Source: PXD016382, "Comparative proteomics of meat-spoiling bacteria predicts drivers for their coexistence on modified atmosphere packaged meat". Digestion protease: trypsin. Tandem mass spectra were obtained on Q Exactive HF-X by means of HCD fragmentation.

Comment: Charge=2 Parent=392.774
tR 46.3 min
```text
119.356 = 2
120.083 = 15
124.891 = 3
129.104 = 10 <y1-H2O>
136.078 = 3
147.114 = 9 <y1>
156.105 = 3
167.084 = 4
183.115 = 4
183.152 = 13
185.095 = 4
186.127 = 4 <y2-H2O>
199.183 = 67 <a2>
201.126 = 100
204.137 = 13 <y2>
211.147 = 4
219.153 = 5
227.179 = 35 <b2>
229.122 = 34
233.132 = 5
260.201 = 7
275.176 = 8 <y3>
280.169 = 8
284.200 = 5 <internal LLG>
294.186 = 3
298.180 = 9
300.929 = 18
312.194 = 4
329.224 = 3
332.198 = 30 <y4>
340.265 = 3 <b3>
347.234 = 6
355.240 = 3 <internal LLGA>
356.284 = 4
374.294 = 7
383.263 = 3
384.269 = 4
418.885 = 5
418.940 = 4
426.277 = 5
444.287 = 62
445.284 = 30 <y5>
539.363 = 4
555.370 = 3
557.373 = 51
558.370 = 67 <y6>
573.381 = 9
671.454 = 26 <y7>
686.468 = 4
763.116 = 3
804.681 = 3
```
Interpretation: ILLLGAGK
Match confidence: secure, 99%
Backbone bonds with an ion: 7 of 7
Taxon: Carnobacterium maltaromaticum
Precursor neutral mass: 783.533 Da
Stretches of unproven order: none